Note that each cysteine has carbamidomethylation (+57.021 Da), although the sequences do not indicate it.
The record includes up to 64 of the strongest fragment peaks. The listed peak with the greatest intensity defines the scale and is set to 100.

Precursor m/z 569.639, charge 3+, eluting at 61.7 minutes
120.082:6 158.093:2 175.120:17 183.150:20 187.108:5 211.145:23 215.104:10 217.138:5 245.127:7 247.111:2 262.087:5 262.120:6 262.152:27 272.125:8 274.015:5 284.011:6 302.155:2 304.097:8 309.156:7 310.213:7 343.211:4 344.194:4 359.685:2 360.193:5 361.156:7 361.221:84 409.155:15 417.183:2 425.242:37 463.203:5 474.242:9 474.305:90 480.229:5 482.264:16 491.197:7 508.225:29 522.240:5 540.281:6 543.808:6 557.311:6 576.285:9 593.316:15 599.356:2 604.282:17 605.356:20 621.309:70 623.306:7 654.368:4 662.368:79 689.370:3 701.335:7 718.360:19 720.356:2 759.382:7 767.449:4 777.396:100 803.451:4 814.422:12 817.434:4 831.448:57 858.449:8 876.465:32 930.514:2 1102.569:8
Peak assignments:
175.120 → y1 +R
262.152 → y2 +S
361.221 → y3 +V
474.305 → y4 +I
662.368 → y6 +GM
777.396 → y7 +D
876.465 → y8 +V
543.808 → y10++ +PL
262.120 → b2 +FN
409.155 → b3 +M(ox)
508.225 → b4 +V
621.309 → b5 +I
718.360 → b6 +P
831.448 → b7 +L
930.514 → b8 +V
1102.569 → b10 +DG
158.093 → y1-NH3
245.127 → y2-NH3
343.211 → y3-H2O
344.194 → y3-NH3
759.382 → y7-H2O
858.449 → y8-H2O
491.197 → b4-NH3
557.311 → b5-CH4SO
604.282 → b5-NH3
654.368 → b6-CH4SO
701.335 → b6-NH3
767.449 → b7-CH4SO
814.422 → b7-NH3
480.229 → a4
593.316 → a5
803.451 → a7
183.150 → int(IP-CO)
187.108 → int(VS)
211.145 → int(IP)
215.104 → int(VD)
247.111 → int(M(ox)V)
262.087 → int(NM(ox))
272.125 → int(VDG)
302.155 → int(GMI)
304.097 → int(DGM)
310.213 → int(VIP)
361.156 → int(NM(ox)V)
417.183 → int(DGMI)
425.242 → int(PLVD)
474.242 → int(NM(ox)VI)
482.264 → int(PLVDG)
120.082 → immonium F
Interpretation: FNM(ox)VIPLVDGMIVSR, 99%
Mods: oxidation on M3; Share of listed intensity explained: 91%; Bond coverage: 13 of 14; Source protein: Ral GTPase-activating protein subunit beta (RALGAPB, Q86X10); Measured neutral mass: 1705.895 Da; Residues the ladder does not order: F1-N2

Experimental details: The sample was taken from Homo sapiens. Digestion of the proteins employed trypsin. Spectra were acquired by HCD fragmentation.